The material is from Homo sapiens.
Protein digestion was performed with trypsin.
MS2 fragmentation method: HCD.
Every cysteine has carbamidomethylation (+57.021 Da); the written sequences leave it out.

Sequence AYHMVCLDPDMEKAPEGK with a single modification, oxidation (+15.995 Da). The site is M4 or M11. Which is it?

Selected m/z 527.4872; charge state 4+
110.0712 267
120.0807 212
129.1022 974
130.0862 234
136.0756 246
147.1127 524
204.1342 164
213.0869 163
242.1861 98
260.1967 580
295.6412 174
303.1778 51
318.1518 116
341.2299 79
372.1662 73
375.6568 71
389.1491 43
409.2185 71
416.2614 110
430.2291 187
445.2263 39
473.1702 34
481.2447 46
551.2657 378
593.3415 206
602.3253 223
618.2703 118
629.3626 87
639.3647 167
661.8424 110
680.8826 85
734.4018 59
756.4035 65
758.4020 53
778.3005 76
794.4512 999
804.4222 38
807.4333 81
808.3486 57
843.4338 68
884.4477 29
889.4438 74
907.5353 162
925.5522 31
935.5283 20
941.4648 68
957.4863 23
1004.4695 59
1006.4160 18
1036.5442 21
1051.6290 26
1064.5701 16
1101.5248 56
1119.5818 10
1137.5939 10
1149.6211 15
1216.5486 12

Result: site M4, AYHM[+15.9949]VCLDPDMEKAPEGK. The evidence from y10^2 at 551.2657, b5 at 618.2703 and b6 at 778.3005 fits M4 and not M11.

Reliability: 0.99
Fragment annotation:
immonium H 110.07
y1-18 129.10
y1-17 130.09
immonium Y 136.08
y1 147.11
y2 204.13
b3 372.17
int. CLD 389.15
y4 430.23
y8^2 445.23
int. PDME 473.17
y10^2 551.27
b5 618.27
y6 629.36
y7 758.40
b6 778.30
y8 889.44
y9 1004.47
b8 1006.42
y10 1101.52
y11 1216.55